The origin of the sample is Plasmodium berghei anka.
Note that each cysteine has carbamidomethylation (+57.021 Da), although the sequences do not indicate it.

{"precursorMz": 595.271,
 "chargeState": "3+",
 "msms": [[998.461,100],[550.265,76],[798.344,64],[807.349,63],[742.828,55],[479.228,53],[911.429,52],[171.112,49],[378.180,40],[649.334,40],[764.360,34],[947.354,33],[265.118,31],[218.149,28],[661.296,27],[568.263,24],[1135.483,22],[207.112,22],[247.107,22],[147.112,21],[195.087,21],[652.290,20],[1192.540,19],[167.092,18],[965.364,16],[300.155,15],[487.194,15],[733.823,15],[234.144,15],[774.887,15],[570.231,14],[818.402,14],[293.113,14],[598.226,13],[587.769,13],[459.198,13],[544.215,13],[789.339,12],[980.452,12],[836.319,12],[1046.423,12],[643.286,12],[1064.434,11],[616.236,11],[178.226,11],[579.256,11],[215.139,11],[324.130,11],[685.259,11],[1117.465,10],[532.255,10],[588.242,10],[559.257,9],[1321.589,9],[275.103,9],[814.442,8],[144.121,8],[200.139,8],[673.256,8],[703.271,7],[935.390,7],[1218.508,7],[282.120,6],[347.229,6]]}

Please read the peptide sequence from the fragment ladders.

Precursor (3+) at m/z 595.271: neutral mass 1782.791 Da.

Reading from the C-terminal end, the y series starts at water plus a proton (19.018):
y1 147.112: +128.094 = K
y2 218.149: +71.037 = A
y3 378.180: +160.031 = C(+57.02)
y4 479.228: +101.048 = T
y5 550.265: +71.037 = A
y6 649.334: +99.069 = V
y7 764.360: +115.026 = D
y8 911.429: +147.069 = F
y9 998.461: +87.032 = S
y11 1192.540: +194.079 = a gap, perhaps G + H
y12 1321.589: +129.049 = E
Difference between MH+ and the last y ion: 462.21 = a gap, not read here

b series, read from the N-terminus, starting from a proton (1.007):
b2 171.112: +170.105 = a gap, perhaps A + V, or G + L/I
b3 300.155: +129.043 = E

The complement of y 1321.589 lies 163.06 from b 300.155: Y

Putting the steps together: <gap 170.105>EYE<gap 194.079>SFDVATCAK. This is not a full sequence.

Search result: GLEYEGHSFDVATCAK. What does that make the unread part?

Gap 170.105 -> GL (170.106)
Gap 194.079 -> GH (194.080)
Calculated mass 1782.788 Da; observed 1782.791 Da.

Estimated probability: 0.99
Peaks accounted for: 147.11 (y1); 167.09 (internal-GH-CO); 171.11 (b2); 195.09 (internal-GH); 200.14 (y2-H2O); 218.15 (y2); 265.12 (internal-EY-CO); 275.10 (internal-EY-H2O); 282.12 (internal-GHS); 293.11 (internal-EY); 300.16 (b3); 324.13 (internal-EGH); 378.18 (y3); 479.23 (y4); 487.19 (internal-YEGH); 532.26 (y5-H2O); 550.27 (y5); 559.26 (y10-H2O²⁺); 568.26 (y10²⁺); 587.77 (y11-H2O²⁺); 649.33 (y6); 652.29 (y12-H2O²⁺); 661.30 (y12²⁺); 733.82 (y13-H2O²⁺); 742.83 (y13²⁺); 764.36 (y7); 798.34 (y14-H2O²⁺); 807.35 (y14²⁺); 911.43 (y8); 980.45 (y9-H2O); 998.46 (y9); 1117.47 (b10-H2O); 1192.54 (y11); 1321.59 (y12)